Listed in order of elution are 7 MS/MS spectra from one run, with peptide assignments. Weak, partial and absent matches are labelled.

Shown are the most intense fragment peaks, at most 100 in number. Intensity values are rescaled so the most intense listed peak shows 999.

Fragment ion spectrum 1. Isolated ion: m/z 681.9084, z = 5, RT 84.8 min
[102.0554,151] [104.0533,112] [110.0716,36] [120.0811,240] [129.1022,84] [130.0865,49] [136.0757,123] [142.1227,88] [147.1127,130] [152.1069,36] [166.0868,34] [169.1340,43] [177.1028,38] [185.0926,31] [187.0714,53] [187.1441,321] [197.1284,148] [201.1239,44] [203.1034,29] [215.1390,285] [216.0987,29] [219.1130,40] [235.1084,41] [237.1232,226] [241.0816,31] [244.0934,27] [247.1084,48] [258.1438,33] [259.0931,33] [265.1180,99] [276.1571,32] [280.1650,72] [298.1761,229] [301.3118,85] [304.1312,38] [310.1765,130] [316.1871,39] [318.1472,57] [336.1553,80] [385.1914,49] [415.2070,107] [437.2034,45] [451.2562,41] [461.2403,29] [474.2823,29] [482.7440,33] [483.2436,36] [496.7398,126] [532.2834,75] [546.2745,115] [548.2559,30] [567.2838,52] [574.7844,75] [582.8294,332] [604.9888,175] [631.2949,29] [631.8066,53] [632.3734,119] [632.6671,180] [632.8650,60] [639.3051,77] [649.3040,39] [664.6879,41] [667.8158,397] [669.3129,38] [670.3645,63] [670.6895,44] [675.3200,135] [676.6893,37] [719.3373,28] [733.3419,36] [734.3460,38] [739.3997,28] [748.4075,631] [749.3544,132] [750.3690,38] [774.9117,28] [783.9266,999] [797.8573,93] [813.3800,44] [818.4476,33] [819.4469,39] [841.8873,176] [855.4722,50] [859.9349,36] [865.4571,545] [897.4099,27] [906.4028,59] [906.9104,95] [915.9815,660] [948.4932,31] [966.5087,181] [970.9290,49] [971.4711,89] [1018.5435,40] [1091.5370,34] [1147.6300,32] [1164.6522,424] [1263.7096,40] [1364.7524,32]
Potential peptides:
1. RAFVHW(+31.99)YVGEGMEEGEFSEAREDMAALEK	fairly confident, 85%
2. other	doubtful, 15%
Intensity explained: 26%
Cleavages seen: 16 of 28
Residues the ladder does not order: R1-V4, H5-W6, E16-F17, A20-L27
Assigned peaks: {"667.8158": "b11++", "120.0811": "immonium F", "841.8873": "y15++", "102.0554": "immonium E", "675.3200": "y12++", "147.1127": "y1", "496.7398": "b7++", "136.0757": "immonium Y", "546.2745": "b8++", "104.0533": "immonium M", "415.2070": "b6++", "906.9104": "y16++ isotope", "797.8573": "b13++", "129.1022": "y1-H2O", "639.3051": "b10++", "574.7844": "b9++", "906.4028": "y16++", "631.8066": "y11++", "567.2838": "y10++", "130.0865": "y1-NH3", "970.9290": "y17++", "813.3800": "y14++", "110.0716": "immonium H", "733.3419": "b12++", "1091.5370": "b8", "258.1438": "y2-H2O", "276.1571": "y2", "474.2823": "b4", "897.4099": "y16-H2O++", "244.0934": "internal GEG"}

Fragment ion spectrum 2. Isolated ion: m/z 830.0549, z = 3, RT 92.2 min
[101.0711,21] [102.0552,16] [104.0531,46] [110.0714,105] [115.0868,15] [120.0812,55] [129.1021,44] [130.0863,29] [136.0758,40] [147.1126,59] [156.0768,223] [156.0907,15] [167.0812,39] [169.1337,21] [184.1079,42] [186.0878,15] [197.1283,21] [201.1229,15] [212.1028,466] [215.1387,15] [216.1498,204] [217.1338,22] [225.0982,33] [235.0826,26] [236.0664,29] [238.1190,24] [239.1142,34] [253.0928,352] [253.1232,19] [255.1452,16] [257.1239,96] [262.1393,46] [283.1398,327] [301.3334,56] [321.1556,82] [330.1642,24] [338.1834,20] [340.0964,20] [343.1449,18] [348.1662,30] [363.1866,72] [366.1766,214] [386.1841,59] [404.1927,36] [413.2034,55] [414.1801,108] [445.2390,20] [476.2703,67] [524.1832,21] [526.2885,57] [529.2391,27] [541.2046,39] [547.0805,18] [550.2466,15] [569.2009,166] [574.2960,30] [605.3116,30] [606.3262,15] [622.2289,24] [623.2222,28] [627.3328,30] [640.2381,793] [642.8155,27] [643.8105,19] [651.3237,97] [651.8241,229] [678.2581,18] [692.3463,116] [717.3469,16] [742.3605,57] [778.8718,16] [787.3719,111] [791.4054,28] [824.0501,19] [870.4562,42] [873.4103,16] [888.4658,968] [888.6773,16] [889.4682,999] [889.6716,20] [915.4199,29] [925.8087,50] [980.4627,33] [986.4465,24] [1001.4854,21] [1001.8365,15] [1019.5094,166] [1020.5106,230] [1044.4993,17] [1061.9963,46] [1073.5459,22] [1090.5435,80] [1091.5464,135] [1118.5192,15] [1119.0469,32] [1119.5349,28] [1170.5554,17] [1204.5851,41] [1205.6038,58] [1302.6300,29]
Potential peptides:
1. DHLYGTLDPNTREWTDGLFTH	confident, 99%
Intensity explained: 20%
Cleavages seen: 9 of 20
Residues the ladder does not order: D1-H2, G5-D8, P9-D16
Assigned peaks: {"253.0928": "b2", "156.0768": "y1", "366.1766": "b3", "787.3719": "y13++", "110.0714": "immonium H", "257.1239": "y2", "386.1841": "y3-H2O", "120.0812": "immonium F", "1061.9963": "y18++", "136.0758": "immonium Y", "404.1927": "y3", "239.1142": "y2-H2O", "980.4627": "y17++", "225.0982": "a2", "348.1662": "b3-H2O", "574.2960": "y5", "915.4199": "b8", "529.2391": "b4", "235.0826": "b2-H2O", "330.1642": "internal TLD", "986.4465": "b17++", "338.1834": "a3", "824.0501": "p-H2O+++", "102.0552": "immonium E"}

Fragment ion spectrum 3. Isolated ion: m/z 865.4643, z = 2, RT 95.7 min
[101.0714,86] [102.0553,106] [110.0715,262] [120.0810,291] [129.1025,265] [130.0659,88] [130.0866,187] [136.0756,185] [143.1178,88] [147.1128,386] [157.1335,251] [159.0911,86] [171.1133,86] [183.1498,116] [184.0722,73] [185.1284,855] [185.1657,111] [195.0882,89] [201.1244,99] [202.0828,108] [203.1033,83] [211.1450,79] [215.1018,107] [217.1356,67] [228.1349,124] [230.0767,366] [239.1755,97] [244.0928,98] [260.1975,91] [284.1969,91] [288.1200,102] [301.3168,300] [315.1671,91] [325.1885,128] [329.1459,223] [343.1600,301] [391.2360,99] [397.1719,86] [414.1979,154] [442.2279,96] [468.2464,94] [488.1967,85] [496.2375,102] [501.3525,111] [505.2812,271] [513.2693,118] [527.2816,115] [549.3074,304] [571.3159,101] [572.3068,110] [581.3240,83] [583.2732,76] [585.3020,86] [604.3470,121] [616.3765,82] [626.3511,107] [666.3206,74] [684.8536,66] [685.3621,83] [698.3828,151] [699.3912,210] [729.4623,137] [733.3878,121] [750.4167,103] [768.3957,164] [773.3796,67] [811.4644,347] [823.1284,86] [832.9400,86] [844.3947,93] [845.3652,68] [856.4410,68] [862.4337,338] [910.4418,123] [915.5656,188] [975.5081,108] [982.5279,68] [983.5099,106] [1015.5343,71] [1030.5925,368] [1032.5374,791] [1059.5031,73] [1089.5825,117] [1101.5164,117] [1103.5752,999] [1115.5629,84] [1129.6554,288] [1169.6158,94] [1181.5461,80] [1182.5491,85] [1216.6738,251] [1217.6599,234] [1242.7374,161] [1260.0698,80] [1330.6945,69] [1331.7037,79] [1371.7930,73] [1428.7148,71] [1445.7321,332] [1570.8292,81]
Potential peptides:
1. TEGAELVDSVLDVVRK	fairly confident, 90%
Intensity explained: 17%
Cleavages seen: 11 of 15
Residues the ladder does not order: T1-E2, S9-V10, V13-R15
Assigned peaks: {"147.1128": "y1", "1030.5925": "y9", "1129.6554": "y10", "129.1025": "y1-H2O", "915.5656": "y8", "130.0866": "y1-NH3", "1242.7374": "y11", "729.4623": "y6", "501.3525": "y4", "102.0553": "immonium E", "750.4167": "y14++", "288.1200": "b3", "488.1967": "b5", "203.1033": "a2", "616.3765": "y5", "583.2732": "b6-H2O", "1371.7930": "y12"}

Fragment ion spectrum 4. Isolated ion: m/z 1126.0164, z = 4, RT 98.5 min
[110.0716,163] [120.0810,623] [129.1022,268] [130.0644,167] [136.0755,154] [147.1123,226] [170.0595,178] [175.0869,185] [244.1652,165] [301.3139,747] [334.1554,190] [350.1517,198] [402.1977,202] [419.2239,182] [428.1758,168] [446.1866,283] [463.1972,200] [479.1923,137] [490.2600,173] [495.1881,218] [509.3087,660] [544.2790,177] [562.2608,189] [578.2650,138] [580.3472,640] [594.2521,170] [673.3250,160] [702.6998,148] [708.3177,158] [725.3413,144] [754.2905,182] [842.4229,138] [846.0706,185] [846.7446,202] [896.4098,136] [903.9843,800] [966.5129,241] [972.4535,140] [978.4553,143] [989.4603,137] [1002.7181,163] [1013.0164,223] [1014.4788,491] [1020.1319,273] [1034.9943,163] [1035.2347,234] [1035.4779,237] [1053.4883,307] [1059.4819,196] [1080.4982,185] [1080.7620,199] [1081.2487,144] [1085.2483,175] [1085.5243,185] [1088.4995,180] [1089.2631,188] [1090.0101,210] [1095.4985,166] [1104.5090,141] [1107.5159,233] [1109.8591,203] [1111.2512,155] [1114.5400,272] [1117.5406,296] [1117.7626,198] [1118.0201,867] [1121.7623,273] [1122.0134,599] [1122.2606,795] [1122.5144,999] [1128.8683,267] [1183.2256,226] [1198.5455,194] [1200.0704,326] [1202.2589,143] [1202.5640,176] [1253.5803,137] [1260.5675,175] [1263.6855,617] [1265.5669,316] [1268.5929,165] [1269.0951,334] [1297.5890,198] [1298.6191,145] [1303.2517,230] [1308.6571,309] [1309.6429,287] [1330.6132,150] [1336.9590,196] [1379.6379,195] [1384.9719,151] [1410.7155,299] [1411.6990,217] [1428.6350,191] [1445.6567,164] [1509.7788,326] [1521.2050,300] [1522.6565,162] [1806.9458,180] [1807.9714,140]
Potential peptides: unknown

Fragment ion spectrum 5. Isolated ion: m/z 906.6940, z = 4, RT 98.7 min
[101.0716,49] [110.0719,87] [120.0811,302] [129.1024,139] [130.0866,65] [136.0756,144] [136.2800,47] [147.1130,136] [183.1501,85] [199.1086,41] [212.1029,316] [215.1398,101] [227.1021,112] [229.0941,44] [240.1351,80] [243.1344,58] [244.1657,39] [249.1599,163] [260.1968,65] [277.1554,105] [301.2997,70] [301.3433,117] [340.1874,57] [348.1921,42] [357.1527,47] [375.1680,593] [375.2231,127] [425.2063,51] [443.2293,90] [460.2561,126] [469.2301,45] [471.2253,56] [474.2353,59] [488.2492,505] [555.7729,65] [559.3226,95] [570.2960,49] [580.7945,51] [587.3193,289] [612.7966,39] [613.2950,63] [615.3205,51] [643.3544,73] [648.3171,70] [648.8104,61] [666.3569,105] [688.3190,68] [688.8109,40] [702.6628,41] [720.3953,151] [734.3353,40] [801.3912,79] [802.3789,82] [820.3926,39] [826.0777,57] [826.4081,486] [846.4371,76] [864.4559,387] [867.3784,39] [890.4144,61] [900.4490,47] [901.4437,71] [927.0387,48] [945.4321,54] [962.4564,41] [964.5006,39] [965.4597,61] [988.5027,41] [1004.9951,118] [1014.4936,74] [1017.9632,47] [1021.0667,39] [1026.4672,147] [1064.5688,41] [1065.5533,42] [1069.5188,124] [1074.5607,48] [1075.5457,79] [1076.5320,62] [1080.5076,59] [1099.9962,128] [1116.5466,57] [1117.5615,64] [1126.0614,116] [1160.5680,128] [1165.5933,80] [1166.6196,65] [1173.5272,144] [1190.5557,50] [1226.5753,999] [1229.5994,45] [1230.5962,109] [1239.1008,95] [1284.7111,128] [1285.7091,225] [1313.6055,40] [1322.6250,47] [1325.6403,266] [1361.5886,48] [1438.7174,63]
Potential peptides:
1. HDREGLLSMANAGPNTN(+0.98)GSQFFITTVPTPHLDGK	leaning, 65%
2. HDREGLLSMANAGPN(+0.98)TNGSQFFITTVPTPHLDGK	doubtful, 15%
3. HDREGLLSMAN(+0.98)AGPNTNGSQFFITTVPTPHLDGK	doubtful, 10%
Positional isomers that this scan does not fully resolve.
Assigned peaks (best match): {"864.4559": "y8", "120.0811": "immonium F", "1026.4672": "b20++", "1173.5272": "b22++", "129.1024": "y1-H2O", "147.1130": "y1", "1099.9962": "b21++", "666.3569": "y6", "110.0719": "immonium H", "846.4371": "y8-H2O", "648.3171": "b12++", "555.7729": "b10++", "130.0866": "y1-NH3", "890.4144": "b17++", "101.0716": "immonium Q", "1322.6250": "b25-NH3++", "1017.9632": "b20-NH3++", "1064.5688": "y10", "820.3926": "b23+++", "612.7966": "b11++"}

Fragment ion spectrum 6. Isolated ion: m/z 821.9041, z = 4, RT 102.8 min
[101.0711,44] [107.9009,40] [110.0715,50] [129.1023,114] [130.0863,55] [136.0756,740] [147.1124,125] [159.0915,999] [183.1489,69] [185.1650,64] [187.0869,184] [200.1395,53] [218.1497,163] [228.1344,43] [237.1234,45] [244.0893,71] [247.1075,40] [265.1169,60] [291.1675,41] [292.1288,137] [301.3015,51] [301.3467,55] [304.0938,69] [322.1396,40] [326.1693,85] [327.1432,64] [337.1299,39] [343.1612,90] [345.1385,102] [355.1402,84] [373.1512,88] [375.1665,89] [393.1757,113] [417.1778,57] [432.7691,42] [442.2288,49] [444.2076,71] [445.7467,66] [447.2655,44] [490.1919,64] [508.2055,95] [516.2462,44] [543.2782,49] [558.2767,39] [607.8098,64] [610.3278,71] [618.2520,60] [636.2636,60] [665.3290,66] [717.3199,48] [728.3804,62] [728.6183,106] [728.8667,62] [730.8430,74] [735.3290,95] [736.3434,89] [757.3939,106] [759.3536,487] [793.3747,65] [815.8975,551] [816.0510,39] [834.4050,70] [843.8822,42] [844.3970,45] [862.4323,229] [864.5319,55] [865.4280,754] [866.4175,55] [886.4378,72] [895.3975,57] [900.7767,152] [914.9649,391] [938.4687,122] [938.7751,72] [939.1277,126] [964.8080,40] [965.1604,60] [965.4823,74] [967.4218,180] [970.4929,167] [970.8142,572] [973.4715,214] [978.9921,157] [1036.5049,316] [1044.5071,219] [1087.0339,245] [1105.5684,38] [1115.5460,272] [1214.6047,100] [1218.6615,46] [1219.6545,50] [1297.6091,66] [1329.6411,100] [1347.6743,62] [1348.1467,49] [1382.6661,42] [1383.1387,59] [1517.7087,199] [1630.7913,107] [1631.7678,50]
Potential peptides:
1. EGWPLDIRVGLIGSCTNSSYEDMGRSAAVAK at M+2	fairly confident, 90%
Intensity explained: 35%
Cleavages seen: 13 of 30
Residues the ladder does not order: E1-W3, I7-I12, G13-S14, Y20-D22, M23-V29
Assigned peaks: {"159.0915": "immonium W", "136.0756": "immonium Y", "970.8142": "y28+++", "862.4323": "y25+++", "967.4218": "y19++", "218.1497": "y2", "900.7767": "y26+++", "147.1124": "y1", "938.4687": "y27+++", "129.1023": "y1-H2O", "736.3434": "y14++", "373.1512": "b3", "326.1693": "internal PLD", "355.1402": "b3-H2O", "610.3278": "b11-NH3++", "304.0938": "internal DMG", "445.7467": "y9++", "1297.6091": "y12", "793.3747": "y15++", "895.3975": "y17++", "130.0863": "y1-NH3", "200.1395": "y2-H2O", "1219.6545": "b11-NH3", "1218.6615": "b11-H2O", "843.8822": "y16++", "1105.5684": "b10-H2O"}

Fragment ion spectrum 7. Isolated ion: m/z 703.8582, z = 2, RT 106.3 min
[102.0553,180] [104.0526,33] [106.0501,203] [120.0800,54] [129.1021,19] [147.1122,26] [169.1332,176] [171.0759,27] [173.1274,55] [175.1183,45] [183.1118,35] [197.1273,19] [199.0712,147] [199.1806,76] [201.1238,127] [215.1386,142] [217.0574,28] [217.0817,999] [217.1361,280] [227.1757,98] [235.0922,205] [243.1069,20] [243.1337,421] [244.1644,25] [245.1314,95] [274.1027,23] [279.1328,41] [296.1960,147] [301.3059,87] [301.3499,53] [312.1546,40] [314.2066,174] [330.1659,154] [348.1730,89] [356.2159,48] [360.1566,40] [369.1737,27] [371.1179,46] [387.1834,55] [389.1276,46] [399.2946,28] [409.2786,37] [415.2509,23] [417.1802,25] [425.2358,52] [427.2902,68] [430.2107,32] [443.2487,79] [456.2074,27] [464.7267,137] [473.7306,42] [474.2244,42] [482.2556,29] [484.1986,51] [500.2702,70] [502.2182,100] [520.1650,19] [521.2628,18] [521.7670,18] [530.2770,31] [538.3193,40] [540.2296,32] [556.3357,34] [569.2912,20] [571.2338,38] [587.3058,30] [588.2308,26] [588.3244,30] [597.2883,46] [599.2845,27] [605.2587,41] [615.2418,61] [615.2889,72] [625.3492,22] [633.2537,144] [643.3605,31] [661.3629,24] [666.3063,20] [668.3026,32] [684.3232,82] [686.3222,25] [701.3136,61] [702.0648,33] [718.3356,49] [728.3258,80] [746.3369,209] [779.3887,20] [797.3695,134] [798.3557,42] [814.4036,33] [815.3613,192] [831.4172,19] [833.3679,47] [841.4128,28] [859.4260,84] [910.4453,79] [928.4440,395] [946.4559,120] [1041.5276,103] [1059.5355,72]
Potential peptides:
1. LMDGSEILSLLES	confident, 99%
Intensity explained: 64%
Cleavages seen: 10 of 12
Residues the ladder does not order: L1-M2, S5-E6
Assigned peaks: {"217.0817": "y2-H2O", "243.1337": "internal EI", "928.4440": "b9-H2O", "217.1361": "a2", "746.3369": "b7", "235.0922": "y2", "106.0501": "y1", "102.0553": "immonium E", "314.2066": "internal ILS", "330.1659": "y3-H2O", "296.1960": "internal ILS-H2O", "633.2537": "b6", "215.1386": "internal EI-CO", "201.1238": "internal LS", "946.4559": "b9", "1041.5276": "b10-H2O", "227.1757": "internal IL", "245.1314": "b2", "348.1730": "y3", "859.4260": "b8", "728.3258": "b7-H2O", "443.2487": "y4-H2O", "199.1806": "internal IL-CO", "1059.5355": "b10", "427.2902": "internal ILSL", "615.2418": "b6-H2O", "173.1274": "internal LS-CO", "356.2159": "internal EIL", "389.1276": "internal DGSE", "605.2587": "a6", "360.1566": "b3", "183.1118": "internal LS-H2O", "104.0526": "immonium M", "643.3605": "y6-H2O", "530.2770": "y5-H2O", "841.4128": "b8-H2O", "417.1802": "b4", "274.1027": "internal GSE"}

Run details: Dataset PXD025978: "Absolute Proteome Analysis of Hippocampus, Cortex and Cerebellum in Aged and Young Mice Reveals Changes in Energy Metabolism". Organism(s): Mus musculus. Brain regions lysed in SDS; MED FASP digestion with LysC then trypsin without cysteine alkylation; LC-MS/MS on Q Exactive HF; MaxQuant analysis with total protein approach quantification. Sample details: strain: C57BL/10J; extract: SDS lysate, MED FASP LysC and trypsin digest. The peptides result from digestion with trypsin. Recorded with HCD fragmentation (instrument: Q Exactive HF).